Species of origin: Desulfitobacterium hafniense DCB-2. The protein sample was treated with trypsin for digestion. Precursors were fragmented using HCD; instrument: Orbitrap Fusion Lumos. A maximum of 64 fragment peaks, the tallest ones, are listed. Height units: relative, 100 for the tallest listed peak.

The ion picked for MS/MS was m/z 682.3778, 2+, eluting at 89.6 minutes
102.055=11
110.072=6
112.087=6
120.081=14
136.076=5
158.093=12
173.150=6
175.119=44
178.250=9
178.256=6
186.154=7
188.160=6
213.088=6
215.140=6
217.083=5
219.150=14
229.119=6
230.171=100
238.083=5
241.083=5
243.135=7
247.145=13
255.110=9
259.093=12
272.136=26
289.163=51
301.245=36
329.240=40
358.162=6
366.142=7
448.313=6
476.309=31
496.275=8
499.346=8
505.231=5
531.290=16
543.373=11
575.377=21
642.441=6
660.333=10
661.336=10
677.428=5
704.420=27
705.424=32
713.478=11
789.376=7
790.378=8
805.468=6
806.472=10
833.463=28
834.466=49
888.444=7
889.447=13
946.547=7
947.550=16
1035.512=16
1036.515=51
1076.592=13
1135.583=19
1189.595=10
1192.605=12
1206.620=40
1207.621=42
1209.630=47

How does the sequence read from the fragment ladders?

Precursor at m/z 682.3778 and 2+, hence neutral mass 1362.741 Da.

y ions read from the C-terminal end; the starting point is water plus a proton (19.018):
y1 175.119: +156.101 = R
y2 289.163: +114.044 = N
y4 531.290: +242.127 = possibly E + L/I
y5 660.333: +129.043 = E
y6 789.376: +129.043 = E
y7 888.444: +99.068 = V
y8 1035.512: +147.068 = F
From the final y ion to the whole peptide (MH+): 328.24 = V with the terminal +229.16

b ions in order from the N-terminus, measured from a proton (1.007):
b1 329.240: +328.233 = V with the terminal +229.16
b2 476.309: +147.069 = F
b3 575.377: +99.068 = V
b4 704.420: +129.043 = E
b5 833.463: +129.043 = E
b6 946.547: +113.084 = L/I
End of the b ladder to MH+ - H2O: 399.19 = an unassigned stretch

Joining the ladders at b 946.547 and y 289.163: 129.05 = E

Match = [TMT6plex]-VFVEELENR, mass (calc.) = 1362.735 Da. The ladders do not distinguish L from I.

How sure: very strong
Fragment annotation: 102.055 imm(E); 112.087 imm(R-NH3); 120.081 imm(F); 158.093 y1-NH3; 175.119 y1; 230.171 intact tag; 272.136 y2-NH3; 289.163 y2; 301.245 a1; 329.240 b1; 358.162 internal VEE; 448.313 a2; 476.309 b2; 505.231 internal FVEE; 531.290 y4; 575.377 b3; 660.333 y5; 704.420 b4; 789.376 y6; 805.468 a5; 833.463 b5; 888.444 y7; 946.547 b6; 1035.512 y8